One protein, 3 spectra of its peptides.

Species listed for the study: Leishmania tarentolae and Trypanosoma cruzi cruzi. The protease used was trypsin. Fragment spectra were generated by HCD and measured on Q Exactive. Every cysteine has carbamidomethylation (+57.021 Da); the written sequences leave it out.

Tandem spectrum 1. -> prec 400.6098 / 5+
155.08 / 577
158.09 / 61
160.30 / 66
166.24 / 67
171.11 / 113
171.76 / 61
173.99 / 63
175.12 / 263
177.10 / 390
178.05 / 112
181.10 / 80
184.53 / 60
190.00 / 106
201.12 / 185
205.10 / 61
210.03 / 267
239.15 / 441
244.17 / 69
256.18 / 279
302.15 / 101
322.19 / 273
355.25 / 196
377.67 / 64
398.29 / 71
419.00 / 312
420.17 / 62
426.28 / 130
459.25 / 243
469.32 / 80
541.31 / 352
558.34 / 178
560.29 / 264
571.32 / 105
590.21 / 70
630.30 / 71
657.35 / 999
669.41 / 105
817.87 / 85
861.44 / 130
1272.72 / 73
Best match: VRVADKQDEPGFPTHFR
Est. probability: 99%
Alternatives: none close
Identified fragments: 155.08 is internal PG, 158.09 is y1-NH3, 171.11 is internal VA, 175.12 is y1, 177.10 is internal GF-CO, 205.10 is internal GF, 239.15 is b2-NH3, 256.18 is b2, 302.15 is internal PGF, 322.19 is y2, 355.25 is b3, 398.29 is a4, 426.28 is b4, 459.25 is y3, 541.31 is b5, 560.29 is y4, 657.35 is y5, 669.41 is b6, 861.44 is y7

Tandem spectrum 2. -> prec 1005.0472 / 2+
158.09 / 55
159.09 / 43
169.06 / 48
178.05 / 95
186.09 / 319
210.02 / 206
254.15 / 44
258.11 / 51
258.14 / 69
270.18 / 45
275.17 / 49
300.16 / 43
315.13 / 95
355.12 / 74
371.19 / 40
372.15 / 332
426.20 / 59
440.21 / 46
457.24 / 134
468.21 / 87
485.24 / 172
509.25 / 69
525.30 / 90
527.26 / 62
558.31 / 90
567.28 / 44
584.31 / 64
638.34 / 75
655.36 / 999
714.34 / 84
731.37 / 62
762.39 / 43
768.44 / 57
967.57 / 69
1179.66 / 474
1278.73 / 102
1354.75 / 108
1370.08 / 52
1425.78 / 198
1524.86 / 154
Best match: NAEGIVFVPDKALPPWQK
Est. probability: 99%
Alternatives: none close
Identified fragments: 158.09 is a2, 159.09 is imm(W), 169.06 is b2-NH3, 186.09 is b2, 258.11 is internal AEG, 258.14 is y2-NH3, 270.18 is internal GIV, 275.17 is y2, 300.16 is internal EGI, 315.13 is b3, 355.12 is b4-NH3, 372.15 is b4, 457.24 is a5, 468.21 is b5-NH3, 485.24 is b5, 509.25 is internal PPWQ, 525.30 is internal PDKAL, 558.31 is y4, 567.28 is b6-NH3, 584.31 is b6, 655.36 is y5, 714.34 is b7-NH3, 731.37 is b7, 768.44 is y6, 967.57 is y8, 1179.66 is y10, 1278.73 is y11, 1354.75 is b13, 1425.78 is y12, 1524.86 is y13

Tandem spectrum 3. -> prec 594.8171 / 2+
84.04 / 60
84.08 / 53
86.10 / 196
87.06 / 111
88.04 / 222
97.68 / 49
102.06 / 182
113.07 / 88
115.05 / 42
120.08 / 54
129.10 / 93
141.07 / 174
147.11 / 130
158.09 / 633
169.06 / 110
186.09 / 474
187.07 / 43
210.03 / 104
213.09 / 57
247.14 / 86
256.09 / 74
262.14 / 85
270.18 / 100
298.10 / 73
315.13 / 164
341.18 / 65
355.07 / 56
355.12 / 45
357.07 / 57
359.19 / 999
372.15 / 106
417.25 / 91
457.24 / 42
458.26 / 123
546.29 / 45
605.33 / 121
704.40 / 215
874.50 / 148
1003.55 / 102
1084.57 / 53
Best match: NAEGIVFVPDK
Est. probability: 99%
Alternatives: none close
Identified fragments: 84.04 is imm(E-H2O), 84.08 is imm(K-NH3), 86.10 is imm(L/I), 87.06 is a1, 88.04 is imm(D), 102.06 is imm(E), 120.08 is imm(F), 129.10 is y1-H2O, 147.11 is y1, 158.09 is a2, 169.06 is b2-NH3, 186.09 is b2, 187.07 is internal EG, 213.09 is internal PD, 247.14 is internal VF, 262.14 is y2, 270.18 is internal GIV, 298.10 is b3-NH3, 315.13 is b3, 341.18 is y3-H2O, 359.19 is y3, 372.15 is b4, 417.25 is internal GIVF, 458.26 is y4, 605.33 is y5, 704.40 is y6, 874.50 is y8, 1003.55 is y9

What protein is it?
Uncharacterized protein (LtaPh_3634700, A0A640KUV3, Leishmania tarentolae).

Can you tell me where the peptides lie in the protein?
NAEGIVFVPDK (49-59), NAEGIVFVPDKALPPWQK (49-66), VRVADKQDEPGFPTHFR (86-102).

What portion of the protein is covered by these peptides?
34% coverage, from 35 of 102 residues.